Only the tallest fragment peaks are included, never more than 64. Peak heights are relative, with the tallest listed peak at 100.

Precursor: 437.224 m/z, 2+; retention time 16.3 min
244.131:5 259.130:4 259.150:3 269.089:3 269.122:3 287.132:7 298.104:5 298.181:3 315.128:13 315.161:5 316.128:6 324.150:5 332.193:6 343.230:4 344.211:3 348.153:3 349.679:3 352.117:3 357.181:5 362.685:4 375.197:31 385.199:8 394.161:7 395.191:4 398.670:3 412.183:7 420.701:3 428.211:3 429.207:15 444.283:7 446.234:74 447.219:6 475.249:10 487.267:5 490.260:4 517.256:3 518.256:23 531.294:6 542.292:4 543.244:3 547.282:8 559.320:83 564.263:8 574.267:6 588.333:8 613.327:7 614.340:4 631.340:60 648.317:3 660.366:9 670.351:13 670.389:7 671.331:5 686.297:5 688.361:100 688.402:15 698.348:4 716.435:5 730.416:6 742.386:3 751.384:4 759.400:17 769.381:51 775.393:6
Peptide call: NAELAAER (prob. 99%)
Calculated mass: 872.4352 Da
Cleavages seen: 5 of 7
Annotated peaks:
m/z 287.132: a3
m/z 298.104: b3-NH3
m/z 315.128: b3
m/z 375.197: y3
m/z 428.211: b4
m/z 429.207: y4-NH3
m/z 446.234: y4
m/z 542.292: y5-NH3
m/z 559.320: y5
m/z 670.351: y6-H2O
m/z 671.331: y6-NH3
m/z 688.361: y6
m/z 759.400: y7

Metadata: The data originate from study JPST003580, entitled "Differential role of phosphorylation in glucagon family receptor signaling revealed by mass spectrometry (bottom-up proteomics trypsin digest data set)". Sample: Homo sapiens. Conditions of this sample: strain: FreeStyle 293-F; material: cells; treatment: glucagon (1-29); dose: 1 µM; time: 10 min. The digest was prepared with trypsin.